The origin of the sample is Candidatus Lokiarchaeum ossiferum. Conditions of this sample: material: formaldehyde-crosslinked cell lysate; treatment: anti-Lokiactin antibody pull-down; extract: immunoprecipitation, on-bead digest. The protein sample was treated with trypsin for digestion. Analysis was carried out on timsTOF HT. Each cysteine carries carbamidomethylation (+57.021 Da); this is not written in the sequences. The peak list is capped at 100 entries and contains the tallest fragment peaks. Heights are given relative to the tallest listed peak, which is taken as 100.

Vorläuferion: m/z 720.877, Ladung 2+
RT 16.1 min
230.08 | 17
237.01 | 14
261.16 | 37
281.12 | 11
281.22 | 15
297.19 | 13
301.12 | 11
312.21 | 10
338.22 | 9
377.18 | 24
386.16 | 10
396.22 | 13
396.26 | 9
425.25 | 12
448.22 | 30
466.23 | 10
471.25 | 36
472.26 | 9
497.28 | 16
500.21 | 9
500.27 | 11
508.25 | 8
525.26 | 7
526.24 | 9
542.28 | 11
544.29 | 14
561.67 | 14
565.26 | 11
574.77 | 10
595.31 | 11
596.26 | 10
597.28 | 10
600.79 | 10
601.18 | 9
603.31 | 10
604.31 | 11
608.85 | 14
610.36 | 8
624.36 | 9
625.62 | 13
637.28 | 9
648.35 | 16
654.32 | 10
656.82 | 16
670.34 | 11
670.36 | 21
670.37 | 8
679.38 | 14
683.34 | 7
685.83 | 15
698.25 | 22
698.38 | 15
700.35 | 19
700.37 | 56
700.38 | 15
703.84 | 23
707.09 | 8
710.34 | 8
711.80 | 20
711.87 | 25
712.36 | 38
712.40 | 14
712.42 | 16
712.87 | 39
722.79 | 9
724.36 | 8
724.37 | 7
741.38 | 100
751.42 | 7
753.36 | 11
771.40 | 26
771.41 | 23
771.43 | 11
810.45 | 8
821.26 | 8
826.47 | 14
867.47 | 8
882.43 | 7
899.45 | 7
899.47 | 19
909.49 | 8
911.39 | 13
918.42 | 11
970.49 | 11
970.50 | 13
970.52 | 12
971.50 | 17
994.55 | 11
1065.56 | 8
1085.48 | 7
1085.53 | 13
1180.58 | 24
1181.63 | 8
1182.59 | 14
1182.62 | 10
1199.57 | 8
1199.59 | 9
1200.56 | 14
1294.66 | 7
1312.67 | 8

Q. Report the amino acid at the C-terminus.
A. Lysine (K).

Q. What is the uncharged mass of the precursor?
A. It is 1439.739 Da, since (m/z − 1.00728) × 2 gives that value.

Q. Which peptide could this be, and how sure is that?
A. KLNDAQAPK[Formyl]ADNK
Probability: 90%

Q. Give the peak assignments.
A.
y2 261.16
y5 603.31
y6 700.37
y7 771.40
y8 899.47
y9 970.49
y10 1085.53
y11 1199.57
y12 1312.67
y12^2 656.82
b4 471.25
b5 542.28
b6 670.36
b7 741.38
b9 994.55
b10 1065.56
b11 1180.58
b12 1294.66
y6-NH3 683.34
y8-NH3 882.43
b3-H2O 338.22
b5-NH3 525.26
b7-NH3 724.36
prec-H2O^2 711.87
prec-NH3^2 712.36
int APK[Formyl]A 396.22

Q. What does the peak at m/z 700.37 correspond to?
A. It is y6 at m/z 700.37: the last 6 residues (PKADNK), charge 1+.

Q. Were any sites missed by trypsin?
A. No cut occurred after K1, so the count is 1.

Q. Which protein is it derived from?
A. Immunoglobulin G-binding protein A (spa, P38507, Staphylococcus aureus), residues 261 to 273.